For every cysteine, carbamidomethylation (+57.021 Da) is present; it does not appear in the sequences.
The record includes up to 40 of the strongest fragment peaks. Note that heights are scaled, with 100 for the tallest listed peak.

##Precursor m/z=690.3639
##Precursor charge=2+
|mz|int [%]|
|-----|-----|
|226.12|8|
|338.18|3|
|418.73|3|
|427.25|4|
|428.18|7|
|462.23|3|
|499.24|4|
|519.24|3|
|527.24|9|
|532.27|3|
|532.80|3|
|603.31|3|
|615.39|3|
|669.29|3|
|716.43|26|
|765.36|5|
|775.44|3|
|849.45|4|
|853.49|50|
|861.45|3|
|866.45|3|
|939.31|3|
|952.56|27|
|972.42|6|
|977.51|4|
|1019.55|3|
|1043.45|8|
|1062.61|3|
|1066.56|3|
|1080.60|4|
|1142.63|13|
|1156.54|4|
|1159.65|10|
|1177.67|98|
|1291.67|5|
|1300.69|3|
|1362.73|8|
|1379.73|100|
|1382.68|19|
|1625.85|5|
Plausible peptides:
1. SDPQVHTVLVER (very strong, 99%)
Modified residues: none; Chemical formula: C59H98N18O20; Bonds covered: 8 of 11; Observed mass: 1378.713 Da; Cleavage: one end was not made by the enzyme; Order taken from the database: S1-D2, V8-L9, V10-E11
Marked peaks: {"1379.73": "precursor", "1177.67": "y_10", "853.49": "y_7", "952.56": "y_8", "716.43": "y_6", "1159.65": "y_10-H2O", "527.24": "b_5", "226.12": "internal PQ", "428.18": "b_4", "765.36": "b_7", "427.25": "y_7 2+", "1080.60": "y_9", "977.51": "b_9", "615.39": "y_5", "338.18": "internal VHT", "1062.61": "y_9-H2O", "603.31": "b_11 2+", "418.73": "y_7-NH3 2+"}

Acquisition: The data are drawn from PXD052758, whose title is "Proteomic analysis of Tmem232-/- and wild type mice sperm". The sample under study is from Mus musculus. Sample conditions: material: sperm from caudal epididymis; time: 8 weeks old; multiplexed genotypes: Tmem232 knockout and wild type. The proteins underwent trypsin digestion. The measurements were made on timsTOF Pro. Note that fragments of known charge are reported as if singly charged.